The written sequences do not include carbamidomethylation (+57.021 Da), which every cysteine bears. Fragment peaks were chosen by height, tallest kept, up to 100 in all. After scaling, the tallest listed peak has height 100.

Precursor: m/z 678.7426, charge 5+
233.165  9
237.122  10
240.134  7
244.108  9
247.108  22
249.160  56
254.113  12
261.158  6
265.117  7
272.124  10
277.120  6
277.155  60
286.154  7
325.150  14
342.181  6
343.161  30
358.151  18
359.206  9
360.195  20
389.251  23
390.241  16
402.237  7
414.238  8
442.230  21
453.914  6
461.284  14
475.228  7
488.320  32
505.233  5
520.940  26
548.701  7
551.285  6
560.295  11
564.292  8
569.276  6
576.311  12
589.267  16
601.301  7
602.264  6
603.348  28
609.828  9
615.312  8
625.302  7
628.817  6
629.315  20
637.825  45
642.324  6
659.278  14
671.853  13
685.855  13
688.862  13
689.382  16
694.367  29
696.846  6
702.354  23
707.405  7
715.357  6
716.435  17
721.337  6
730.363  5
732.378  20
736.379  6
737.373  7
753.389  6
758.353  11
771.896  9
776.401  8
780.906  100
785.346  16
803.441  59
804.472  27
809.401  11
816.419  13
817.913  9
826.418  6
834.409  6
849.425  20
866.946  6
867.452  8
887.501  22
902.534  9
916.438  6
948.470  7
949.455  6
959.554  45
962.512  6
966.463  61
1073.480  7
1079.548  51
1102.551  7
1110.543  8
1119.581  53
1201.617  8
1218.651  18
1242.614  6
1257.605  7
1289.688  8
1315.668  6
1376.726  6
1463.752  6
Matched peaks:
y4 389.251
y5 488.320
y6 603.348
y7 716.435
y8^2 402.237
y9 902.534
y10 959.554
y11 1119.581
y11^2 560.295
y12 1218.651
y12^2 609.828
y13 1289.688
y14 1376.726
y14^2 688.862
y15 1463.752
y15^2 732.378
y16^2 780.906
y16^3 520.940
y17^2 816.419
y18^2 866.946
y19^2 948.470
y11-NH3 1102.551
y11-H2O^2 551.285
y12-NH3 1201.617
y16-H2O^2 771.896
int PSS-H2O 254.113
int PSS 272.124
int APSS 343.161
int PSSAV 442.230
int DIEF 505.233
int PSSAVC 602.264
y18^2 iso1 867.452
Sequence: (carb)-M(ox)FKGPEKDIEFIYTAPSSAVCGVSLDVGGKK
Chance of being right: 98%
Alternatives: -
Theoretical neutral mass: 3388.6683 Da
Precursor error: +2.4 ppm
Source protein: Metalloproteinase inhibitor 2 (TIMP2, P16035)
Species: Homo sapiens
Neutral mass: 3388.677 Da

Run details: Sample source (organism): Homo sapiens. For digestion, trypsin was used. Fragmentation used: HCD.